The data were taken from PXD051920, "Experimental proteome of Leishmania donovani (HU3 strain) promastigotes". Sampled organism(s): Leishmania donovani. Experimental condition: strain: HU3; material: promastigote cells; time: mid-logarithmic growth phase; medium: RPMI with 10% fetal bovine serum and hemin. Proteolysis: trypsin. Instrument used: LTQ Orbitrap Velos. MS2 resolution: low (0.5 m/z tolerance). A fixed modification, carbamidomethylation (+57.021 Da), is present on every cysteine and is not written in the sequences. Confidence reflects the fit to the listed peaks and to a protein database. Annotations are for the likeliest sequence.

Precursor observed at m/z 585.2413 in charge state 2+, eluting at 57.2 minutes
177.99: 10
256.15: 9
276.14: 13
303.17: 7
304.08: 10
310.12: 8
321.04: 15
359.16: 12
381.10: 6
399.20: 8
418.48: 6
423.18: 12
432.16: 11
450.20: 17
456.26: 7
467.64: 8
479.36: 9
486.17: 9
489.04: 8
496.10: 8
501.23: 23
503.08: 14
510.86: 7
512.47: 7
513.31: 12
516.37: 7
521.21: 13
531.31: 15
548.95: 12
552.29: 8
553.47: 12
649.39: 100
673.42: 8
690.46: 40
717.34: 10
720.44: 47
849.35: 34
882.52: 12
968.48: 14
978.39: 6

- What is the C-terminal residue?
  The residue is arginine (R).

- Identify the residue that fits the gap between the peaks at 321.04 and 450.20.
  The interval measures 129.16 and matches glutamate (E), residue mass 129.04.

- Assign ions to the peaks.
  649.39 [y_5], 720.44 [y_6], 849.35 [y_7], 450.20 [b_3], 321.04 [b_2], 503.08 [b_4-18], 521.21 [b_4], 276.14 [y_2], 423.18 [y_3], 432.16 [b_3-18], 552.29 [y_4], 303.17 [b_2-18], 978.39 [b_8-17]

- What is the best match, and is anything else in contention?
  CCEAPEFTR
Est. probability: 0.99

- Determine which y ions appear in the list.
  y2, y3, y4, y5, y6 and y7.